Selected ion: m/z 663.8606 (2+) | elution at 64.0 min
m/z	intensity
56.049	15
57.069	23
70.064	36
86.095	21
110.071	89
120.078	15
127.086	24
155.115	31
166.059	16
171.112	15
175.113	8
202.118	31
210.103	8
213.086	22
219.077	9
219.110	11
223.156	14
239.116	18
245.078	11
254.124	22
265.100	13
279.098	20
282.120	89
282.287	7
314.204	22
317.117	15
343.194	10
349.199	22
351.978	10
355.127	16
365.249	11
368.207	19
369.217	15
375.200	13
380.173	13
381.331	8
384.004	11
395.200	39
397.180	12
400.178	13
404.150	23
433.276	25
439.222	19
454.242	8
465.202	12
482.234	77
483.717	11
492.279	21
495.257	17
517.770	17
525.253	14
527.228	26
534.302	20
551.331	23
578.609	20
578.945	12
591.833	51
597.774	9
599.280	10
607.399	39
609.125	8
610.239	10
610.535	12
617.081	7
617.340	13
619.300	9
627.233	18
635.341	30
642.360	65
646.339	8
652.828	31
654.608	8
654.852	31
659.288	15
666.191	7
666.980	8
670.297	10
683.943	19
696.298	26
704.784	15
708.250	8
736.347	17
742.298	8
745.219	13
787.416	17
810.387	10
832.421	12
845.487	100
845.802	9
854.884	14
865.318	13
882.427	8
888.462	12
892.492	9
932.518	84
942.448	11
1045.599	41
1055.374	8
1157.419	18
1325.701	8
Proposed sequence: [+43.0058]-THLSPLTVPYR, probable, 85%
Chemical formula: C60H95N17O17 | Error: -1.9 ppm | Intensity explained: 37% | Backbone bonds with an ion: 6 of 10 | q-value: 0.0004 | Organism: Haloferax mediterranei | Neutral mass: 1325.707 Da | Residues whose order the peaks leave open: P5-T7, P9-R11
Peak labels: 534.302 (y4), 845.487 (y7), 932.518 (y8), 1045.599 (y9), 591.833 (y10^2), 282.120 (b2), 395.200 (b3), 482.234 (b4), 892.492 (b8), 617.340 (y5-H2O), 254.124 (a2), 454.242 (a4), 654.852 (parent-H2O^2), 314.204 (internal LTV), 70.064 (imm P), 86.095 (imm L/I), 110.071 (imm H)

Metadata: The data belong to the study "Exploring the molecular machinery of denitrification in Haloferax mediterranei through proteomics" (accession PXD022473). Organism: Haloferax mediterranei ATCC 33500. Experimental condition: strain: R-4 (ATCC 33500); material: membrane fraction (detergent micelles); genotype: wild type; treatment: anaerobic with 50 mM nitrate (denitrifying); time: 6 days anaerobic incubation; medium: 20% salt water with 0.5% yeast extract; extract: Triton X-100 solubilised membrane proteins; method: reversed-phase peptide LC, positive ESI QTOF, Auto MS/MS. Proteolytic enzyme: trypsin. The spectra were recorded with CID fragmentation.